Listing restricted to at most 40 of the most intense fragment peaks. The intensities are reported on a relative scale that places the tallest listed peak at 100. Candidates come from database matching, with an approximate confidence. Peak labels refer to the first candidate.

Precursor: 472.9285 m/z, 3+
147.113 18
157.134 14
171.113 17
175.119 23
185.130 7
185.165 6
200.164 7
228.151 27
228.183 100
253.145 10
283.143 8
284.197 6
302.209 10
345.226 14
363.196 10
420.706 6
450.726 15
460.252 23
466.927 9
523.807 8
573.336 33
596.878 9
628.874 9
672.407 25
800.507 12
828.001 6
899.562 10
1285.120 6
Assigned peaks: 175.12 y1, 345.23 y3, 460.25 y4, 573.34 y5, 672.41 y6, 800.51 y7, 899.56 y8, 523.81 y9++, 628.87 y11++, 596.88 y11-CH4SO++, 466.93 parent-H2O+++
Best hit: C(cam)PLM(ox)VKVLDAVR
Assignment confidence: very strong, 99%
Modifications: carbamidomethylation on C1 and oxidation on M4; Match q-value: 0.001; Precursor neutral mass: 1415.764 Da

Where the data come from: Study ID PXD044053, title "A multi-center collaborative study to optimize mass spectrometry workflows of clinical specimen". Sample: Homo sapiens. Pooled plasma or CSF digested with lab-specific protocols (in-gel, in-solution, SP3, PreOmics kits; trypsin or LysC-trypsin), iRT peptides spiked; nano/micro-flow LC on Orbitrap (Exploris, Q Exactive HF/HF-X) or timsTOF, DDA and DIA, ten replicates per setup. Enzymatic digestion was performed using trypsin. Fragmentation: HCD.